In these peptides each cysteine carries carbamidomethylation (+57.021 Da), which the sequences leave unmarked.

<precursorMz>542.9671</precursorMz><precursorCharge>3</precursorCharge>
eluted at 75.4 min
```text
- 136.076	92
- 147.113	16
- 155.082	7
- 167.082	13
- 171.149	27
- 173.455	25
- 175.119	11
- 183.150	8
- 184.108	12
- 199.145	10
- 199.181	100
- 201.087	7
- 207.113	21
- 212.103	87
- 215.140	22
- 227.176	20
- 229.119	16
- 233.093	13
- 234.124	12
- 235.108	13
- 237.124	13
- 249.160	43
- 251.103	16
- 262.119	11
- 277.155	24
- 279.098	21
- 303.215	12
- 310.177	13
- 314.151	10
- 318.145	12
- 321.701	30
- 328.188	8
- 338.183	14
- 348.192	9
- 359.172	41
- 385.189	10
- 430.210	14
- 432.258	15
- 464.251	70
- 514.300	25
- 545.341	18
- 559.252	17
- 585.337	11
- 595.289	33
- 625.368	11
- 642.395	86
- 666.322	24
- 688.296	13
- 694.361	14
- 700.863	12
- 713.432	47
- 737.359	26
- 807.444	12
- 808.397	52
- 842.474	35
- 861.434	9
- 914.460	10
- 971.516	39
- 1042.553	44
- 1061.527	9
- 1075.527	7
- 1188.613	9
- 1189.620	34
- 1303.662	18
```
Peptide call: IIPNFAEEAPIERK - confident, 99%
Modifications: none | Elemental formula: C74H119N19O22 | Calculated mass: 1625.8777 Da | Intensity explained: 42% | Backbone bonds with an ion: 12 of 13 | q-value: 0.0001 | Taxon: Fusobacterium nucleatum | Precursor neutral mass: 1625.879 Da | Residues the ladder does not order: none
Peak labels:
m/z 147.113: y1
m/z 303.215: y2
m/z 432.258: y3
m/z 545.341: y4
m/z 642.395: y5
m/z 321.701: y5++
m/z 713.432: y6
m/z 842.474: y7
m/z 971.516: y8
m/z 1042.553: y9
m/z 1189.620: y10
m/z 1303.662: y11
m/z 700.863: y12++
m/z 227.176: b2
m/z 585.337: b5
m/z 914.460: b8
m/z 625.368: y5-NH3
m/z 199.181: a2
m/z 359.172: PNF internal
m/z 430.210: PNFA internal
m/z 559.252: PNFAE internal
m/z 688.296: PNFAEE internal
Likely co-fragmented peptide: VVEILDVDKVEGADK, charge 3, m/z 543.63; its peaks: b2 199.145, b3 328.188, y8 861.434, y10 1075.527, y11 1188.613

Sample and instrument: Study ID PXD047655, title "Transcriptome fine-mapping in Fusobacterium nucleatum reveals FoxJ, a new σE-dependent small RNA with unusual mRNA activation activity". Taxon: Fusobacterium nucleatum subsp. nucleatum ATCC 23726. Sample conditions: strain: ATCC 23726; material: cells; genome: NZ_CP028109.1. Enzyme: trypsin. Fragmentation: HCD; instrument: Orbitrap Fusion.